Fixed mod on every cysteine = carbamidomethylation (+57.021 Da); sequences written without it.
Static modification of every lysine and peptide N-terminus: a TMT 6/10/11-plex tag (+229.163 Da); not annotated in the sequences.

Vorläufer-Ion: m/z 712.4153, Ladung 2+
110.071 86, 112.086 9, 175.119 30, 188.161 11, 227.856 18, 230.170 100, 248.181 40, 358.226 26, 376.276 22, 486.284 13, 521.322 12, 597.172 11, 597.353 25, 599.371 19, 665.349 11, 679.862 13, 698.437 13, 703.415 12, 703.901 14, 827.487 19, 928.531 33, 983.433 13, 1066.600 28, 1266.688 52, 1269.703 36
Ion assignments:
m/z 110.07: H immonium
m/z 112.09: R-NH3 immonium
m/z 175.12: y1
m/z 230.17: intact tag
m/z 358.23: b1
m/z 486.28: b2
m/z 597.35: y5
m/z 599.37: b3
m/z 698.44: b4
m/z 703.42: precursor-H2O²⁺
m/z 703.90: precursor-NH3²⁺
m/z 827.49: b5
m/z 928.53: b6
m/z 1066.60: y9
Hits: {"QQLVETHLAR": "very strong, 99%"}
PTMs: only the fixed ones
Chemical formula: C59[13C]4H107N18[15N]O18
Calculated monoisotopic mass: 1422.8146 Da
Explained intensity: 64%
Backbone bonds with an ion: 7 of 9
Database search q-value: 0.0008
Source protein: Amyloid beta precursor like protein 2 (APLP2, Q06481)
Protein positions: 450-459
Protein's organism: Homo sapiens
Order not shown by the fragments: H7-A9

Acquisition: The sample comes from Homo sapiens. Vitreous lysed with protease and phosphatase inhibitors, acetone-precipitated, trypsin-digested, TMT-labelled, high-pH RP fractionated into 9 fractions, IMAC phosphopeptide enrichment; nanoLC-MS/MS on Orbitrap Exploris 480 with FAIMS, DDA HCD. Sample details: material: vitreous humor. The protease used was trypsin. Data were collected with HCD fragmentation on Orbitrap Exploris 480.